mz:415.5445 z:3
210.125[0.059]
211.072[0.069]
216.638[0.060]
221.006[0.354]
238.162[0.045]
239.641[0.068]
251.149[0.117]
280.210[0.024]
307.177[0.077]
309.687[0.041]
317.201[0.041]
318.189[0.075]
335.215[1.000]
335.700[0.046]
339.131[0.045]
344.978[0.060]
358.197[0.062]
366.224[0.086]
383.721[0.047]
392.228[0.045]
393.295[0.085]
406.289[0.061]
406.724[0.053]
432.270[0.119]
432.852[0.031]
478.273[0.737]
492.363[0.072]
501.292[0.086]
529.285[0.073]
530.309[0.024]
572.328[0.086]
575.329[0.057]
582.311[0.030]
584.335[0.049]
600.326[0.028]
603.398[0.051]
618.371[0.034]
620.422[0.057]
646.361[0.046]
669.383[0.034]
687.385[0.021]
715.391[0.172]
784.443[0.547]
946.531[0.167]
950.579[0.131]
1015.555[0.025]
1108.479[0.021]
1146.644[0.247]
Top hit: SLR(+6)DPAS(ph)PPGR(+6) [almost certain]
Chemical formula: C36[13C]12H82N17O19P
Theoretical neutral mass: 1243.6113 Da
Error: +0.3 ppm
Bond coverage: 6 of 10
Peak labels:
- y(2), 238.162
- y(3), 335.215
- y(4), 432.270
- y(4)^2, 216.638
- b(4), 478.273
- b(4)^2, 239.641
- b(5), 575.329
- b(6), 646.361
- y(3)-NH3, 318.189
- y(5)-H3PO4, 501.292
- y(5)-H3PO4^2, 251.149
- y(6)-H3PO4, 572.328
- y(7)-H3PO4, 669.383
- y(9)-H3PO4, 946.531
- y(10)-H3PO4^2, 530.309
- b(7)-H3PO4, 715.391
- b(7)-H3PO4^2, 358.197
- b(8)-H3PO4^2, 406.724
- a(6), 618.371

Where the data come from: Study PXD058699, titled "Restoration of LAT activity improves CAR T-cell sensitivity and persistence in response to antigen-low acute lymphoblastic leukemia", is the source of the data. organism=Homo sapiens. enzyme=trypsin. Recorded on Q Exactive HF-X. The peak lists were processed by MaxQuant, which moves fragments of known charge to their 1+ m/z.